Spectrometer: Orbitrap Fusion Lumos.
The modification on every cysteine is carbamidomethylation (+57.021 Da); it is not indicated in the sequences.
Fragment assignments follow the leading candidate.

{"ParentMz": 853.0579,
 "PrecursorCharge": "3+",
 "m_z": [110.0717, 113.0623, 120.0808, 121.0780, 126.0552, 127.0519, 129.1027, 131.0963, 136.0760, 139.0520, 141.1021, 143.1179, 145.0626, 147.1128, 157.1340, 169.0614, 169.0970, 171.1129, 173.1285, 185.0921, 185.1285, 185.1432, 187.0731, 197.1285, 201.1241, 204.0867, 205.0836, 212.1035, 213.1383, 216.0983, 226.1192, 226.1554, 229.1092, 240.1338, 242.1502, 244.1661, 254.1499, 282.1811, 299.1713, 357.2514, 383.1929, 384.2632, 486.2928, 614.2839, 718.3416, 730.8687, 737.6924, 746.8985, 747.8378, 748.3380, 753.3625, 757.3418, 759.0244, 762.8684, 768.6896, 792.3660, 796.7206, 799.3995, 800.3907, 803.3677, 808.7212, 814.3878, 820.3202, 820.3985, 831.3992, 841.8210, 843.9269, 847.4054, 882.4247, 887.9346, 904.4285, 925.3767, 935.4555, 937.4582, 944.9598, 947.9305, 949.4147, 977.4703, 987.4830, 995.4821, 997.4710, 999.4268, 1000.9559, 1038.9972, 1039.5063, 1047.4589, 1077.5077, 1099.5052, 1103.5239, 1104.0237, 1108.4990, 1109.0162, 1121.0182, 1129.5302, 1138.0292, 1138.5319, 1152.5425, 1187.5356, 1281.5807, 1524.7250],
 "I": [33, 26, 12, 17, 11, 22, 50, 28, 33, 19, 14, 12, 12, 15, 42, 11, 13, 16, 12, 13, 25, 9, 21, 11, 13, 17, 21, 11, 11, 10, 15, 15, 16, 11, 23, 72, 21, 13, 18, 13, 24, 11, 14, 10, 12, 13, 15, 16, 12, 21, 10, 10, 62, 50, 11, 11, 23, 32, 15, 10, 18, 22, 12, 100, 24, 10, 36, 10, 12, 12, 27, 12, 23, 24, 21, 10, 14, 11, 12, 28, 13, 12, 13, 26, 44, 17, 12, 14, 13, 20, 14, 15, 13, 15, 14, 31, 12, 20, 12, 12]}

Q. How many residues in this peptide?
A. A total of 22 residues.

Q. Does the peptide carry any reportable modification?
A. Yes. The peptide carries the following: phosphorylation on S3 and oxidation on M12.

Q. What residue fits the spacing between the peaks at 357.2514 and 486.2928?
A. Peak-to-peak difference 129.0414; matches glutamate (E), residue mass 129.0426.

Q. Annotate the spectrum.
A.
147.1128	y1
244.1661	y2
357.2514	y3
486.2928	y4
904.4285	y8
1524.7250	y13
762.8684	y13++
831.3992	y14++
887.9346	y15++
944.9598	y16++
995.4821	y17++
1038.9972	y18++
1103.5239	y19++
185.1285	b2
129.1027	y1-H2O
226.1554	y2-H2O
730.8687	y13-CH4SO++
799.3995	y14-CH4SO++
1138.0292	y20-H3PO4++
254.1499	b3-H3PO4
383.1929	b4-H3PO4
935.4555	b9-H3PO4
157.1340	a2
820.3985	prec-H3PO4+++
110.0717	imm. H
120.0808	imm. F
1039.5063	y18++ isotope
1104.0237	y19++ isotope
1138.5319	y20-H3PO4++ isotope

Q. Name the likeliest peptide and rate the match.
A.
  ALS(ph)ESTNLHPFM(ox)TKSESDELPK: fairly high

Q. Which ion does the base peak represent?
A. At m/z 820.3985 the ion is prec-H3PO4+++, which denotes the whole peptide after loss of phosphoric acid.

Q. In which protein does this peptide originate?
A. Phototropin-1 (PHOT1, O48963), residues 348 to 369.

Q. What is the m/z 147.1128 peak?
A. At m/z 147.1128: y1, corresponding to the last residue (K), charge 1+.

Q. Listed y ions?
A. y1, y2, y3, y4, y8, y13, y14, y15, y16, y17, y18 and y19.